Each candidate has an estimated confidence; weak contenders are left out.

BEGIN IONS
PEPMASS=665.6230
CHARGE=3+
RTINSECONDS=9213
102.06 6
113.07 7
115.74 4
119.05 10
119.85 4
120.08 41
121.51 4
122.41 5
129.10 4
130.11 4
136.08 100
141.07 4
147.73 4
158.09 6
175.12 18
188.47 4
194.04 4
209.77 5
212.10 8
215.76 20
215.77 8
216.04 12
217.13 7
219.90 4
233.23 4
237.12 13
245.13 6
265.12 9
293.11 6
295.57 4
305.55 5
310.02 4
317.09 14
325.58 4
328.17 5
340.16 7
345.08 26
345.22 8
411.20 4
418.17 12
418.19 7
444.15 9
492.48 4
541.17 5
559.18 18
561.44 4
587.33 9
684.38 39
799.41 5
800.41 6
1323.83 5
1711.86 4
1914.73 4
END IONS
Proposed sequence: TY[+79.9663]VDPFTYEDPNQAVR, 99%
Modified residues: phosphorylation on Y2; Chemical formula: C86H124N21O32P; Calculated monoisotopic mass: 1993.8459 Da; Protein: Ephrin type-A receptor 4 (Epha4, Q03137); Protein positions: 595-610; Species: Mus musculus; Precursor neutral mass: 1993.847 Da
Peak annotations:
102.06	immonium E
120.08	immonium F
136.08	immonium Y
158.09	y1-NH3
175.12	y1
212.10	PN internal
216.04	immonium Y(ph)
217.13	PF-CO internal
237.12	TY-CO internal
245.13	PF internal
265.12	TY internal
293.11	YE internal
317.09	a2
340.16	PNQ internal
345.08	b2
345.22	y3
411.20	PNQA internal
444.15	b3
541.17	b4-H2O
559.18	b4
587.33	y5
684.38	y6
799.41	y7

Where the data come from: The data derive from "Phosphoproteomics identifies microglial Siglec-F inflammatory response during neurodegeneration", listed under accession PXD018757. The biological material was derived from Mus musculus. Experimental condition: method: TMT labelled, phosphopeptide enrichment, LC-MS/MS; extract: phosphotyrosine enrichment. The sample was digested using trypsin. Spectra were acquired by HCD fragmentation.